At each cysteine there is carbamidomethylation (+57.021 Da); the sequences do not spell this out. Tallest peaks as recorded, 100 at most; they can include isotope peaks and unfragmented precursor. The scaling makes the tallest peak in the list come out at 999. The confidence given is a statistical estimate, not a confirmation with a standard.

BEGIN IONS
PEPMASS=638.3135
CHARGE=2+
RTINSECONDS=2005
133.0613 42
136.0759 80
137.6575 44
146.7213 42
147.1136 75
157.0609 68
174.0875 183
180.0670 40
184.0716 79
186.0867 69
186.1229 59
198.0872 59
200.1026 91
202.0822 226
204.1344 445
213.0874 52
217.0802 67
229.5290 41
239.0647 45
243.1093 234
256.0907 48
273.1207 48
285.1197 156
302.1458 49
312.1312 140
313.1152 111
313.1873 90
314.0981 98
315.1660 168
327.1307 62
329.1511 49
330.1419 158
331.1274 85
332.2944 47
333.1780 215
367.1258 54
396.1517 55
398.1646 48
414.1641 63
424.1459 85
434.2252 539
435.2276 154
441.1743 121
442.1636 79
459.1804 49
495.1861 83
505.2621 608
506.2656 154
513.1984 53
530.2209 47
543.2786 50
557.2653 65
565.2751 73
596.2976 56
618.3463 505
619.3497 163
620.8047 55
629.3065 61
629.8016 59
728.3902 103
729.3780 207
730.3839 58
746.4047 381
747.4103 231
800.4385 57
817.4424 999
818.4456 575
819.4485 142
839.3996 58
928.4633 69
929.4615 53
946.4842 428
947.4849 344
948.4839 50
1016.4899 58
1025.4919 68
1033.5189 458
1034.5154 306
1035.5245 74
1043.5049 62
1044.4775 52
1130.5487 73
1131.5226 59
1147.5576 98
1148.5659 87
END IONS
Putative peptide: GANSEAQLATEGK
Probability correct: 99%
PTMs: none; Share of listed intensity explained: 81%; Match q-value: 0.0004; Source protein: UDP-glucuronosyltransferase (BV898_10655, A0A1W0WJ03); Neutral mass: 1274.612 Da; Residues the ladder does not order: G1-A2
Peak identities: 817.4424 [y8]; 505.2621 [y5]; 818.4456 [y8 13C]; 434.2252 [y4]; 618.3463 [y6]; 1033.5189 [y10]; 204.1344 [y2]; 946.4842 [y9]; 746.4047 [y7]; 947.4849 [y9 13C]; 1034.5154 [y10 13C]; 243.1093 [b3]; 747.4103 [y7 13C]; 202.0822 [internal-NS]; 333.1780 [y3]; 729.3780 [y7-NH3]; 174.0875 [internal-NS-CO]; 315.1660 [y3-H2O]; 619.3497 [y6 13C]; 330.1419 [b4]; 435.2276 [y4 13C]; 506.2656 [y5 13C]; 819.4485 [y8 13C2]; 312.1312 [b4-H2O]; 441.1743 [b5-H2O]; 313.1152 [b4-NH3]; 728.3902 [y7-H2O]; 1147.5576 [y11]; 200.1026 [internal-AQ]; 313.1873 [internal-AQL]; 1148.5659 [y11 13C]; 331.1274 [internal-NSE]; 184.0716 [internal-NS-H2O]; 147.1136 [y1]; 1035.5245 [y10 13C2]; 565.2751 [y11-H2O²⁺]; 186.0867 [internal-AN]; 217.0802 [internal-SE]; 629.3065 [parent-H2O²⁺]; 186.1229 [y2-H2O]; 1016.4899 [y10-NH3]; 730.3839 [y7-NH3 13C]; 513.1984 [b6-NH3]; 948.4839 [y9 13C2]; 459.1804 [b5]; 302.1458 [a4]; 273.1207 [internal-ANS]; 530.2209 [b6]

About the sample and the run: Organisms in this study: Ramazzottius varieornatus and Hypsibius exemplaris. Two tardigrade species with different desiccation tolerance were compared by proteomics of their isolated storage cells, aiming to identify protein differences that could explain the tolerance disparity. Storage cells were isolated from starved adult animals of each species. Sample conditions: material: storage cells; treatment: starved 48 h. Proteolysis was carried out with trypsin. Instrument used: Orbitrap Exploris 480. Fragmentation used: HCD.